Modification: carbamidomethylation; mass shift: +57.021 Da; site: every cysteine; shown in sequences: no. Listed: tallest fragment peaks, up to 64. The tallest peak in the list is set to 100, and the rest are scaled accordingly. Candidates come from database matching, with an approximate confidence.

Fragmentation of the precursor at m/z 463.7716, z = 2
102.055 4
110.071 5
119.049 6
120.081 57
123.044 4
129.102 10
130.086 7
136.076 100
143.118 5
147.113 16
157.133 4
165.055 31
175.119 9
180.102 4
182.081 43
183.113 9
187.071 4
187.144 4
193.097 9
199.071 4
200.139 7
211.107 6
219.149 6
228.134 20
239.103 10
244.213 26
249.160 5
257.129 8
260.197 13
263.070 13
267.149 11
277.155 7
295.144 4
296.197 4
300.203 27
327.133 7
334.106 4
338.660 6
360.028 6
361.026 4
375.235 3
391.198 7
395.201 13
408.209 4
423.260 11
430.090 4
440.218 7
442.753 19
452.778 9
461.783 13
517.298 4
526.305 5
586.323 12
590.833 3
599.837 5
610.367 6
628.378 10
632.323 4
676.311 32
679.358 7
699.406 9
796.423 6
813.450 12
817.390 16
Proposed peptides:
1. LNIYYLK | 0.99
PTMs: none
Mass error: +1.4 ppm
Share of listed intensity explained: 33%
Bonds covered: 6 of 6
Order not fixed by the main ion series: none
Matched peaks:
102.055 4 n/a
110.071 5 n/a
119.049 6 n/a
120.081 57 n/a
123.044 4 n/a
129.102 10 y1-H2O
130.086 7 y1-NH3
136.076 100 imm(Y)
143.118 5 n/a
147.113 16 y1
157.133 4 n/a
165.055 31 n/a
175.119 9 n/a
180.102 4 n/a
182.081 43 n/a
183.113 9 n/a
187.071 4 n/a
187.144 4 n/a
193.097 9 n/a
199.071 4 n/a
200.139 7 a2
211.107 6 b2-NH3
219.149 6 n/a
228.134 20 b2
239.103 10 n/a
244.213 26 n/a
249.160 5 n/a
257.129 8 n/a
260.197 13 y2
263.070 13 n/a
267.149 11 n/a
277.155 7 n/a
295.144 4 n/a
296.197 4 n/a
300.203 27 n/a
327.133 7 n/a
334.106 4 n/a
338.660 6 n/a
360.028 6 n/a
361.026 4 n/a
375.235 3 n/a
391.198 7 int(NIY)
395.201 13 n/a
408.209 4 n/a
423.260 11 y3
430.090 4 n/a
440.218 7 int(IYY)
442.753 19 n/a
452.778 9 n/a
461.783 13 n/a
517.298 4 n/a
526.305 5 n/a
586.323 12 y4
590.833 3 n/a
599.837 5 n/a
610.367 6 n/a
628.378 10 n/a
632.323 4 n/a
676.311 32 n/a
679.358 7 n/a
699.406 9 y5
796.423 6 y6-NH3
813.450 12 y6
817.390 16 n/a

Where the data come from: The sample was sourced from Entamoeba histolytica HM-1:IMSS. Conditions of this sample: strain: HM-1:IMSS; material: trophozoites; genotype: HA-EhRacM overexpression; treatment: DSP crosslinking; medium: BIS medium; extract: anti-HA co-immunoprecipitation eluate. The proteins were cleaved with trypsin. Mass spectrometer: Orbitrap Fusion Lumos.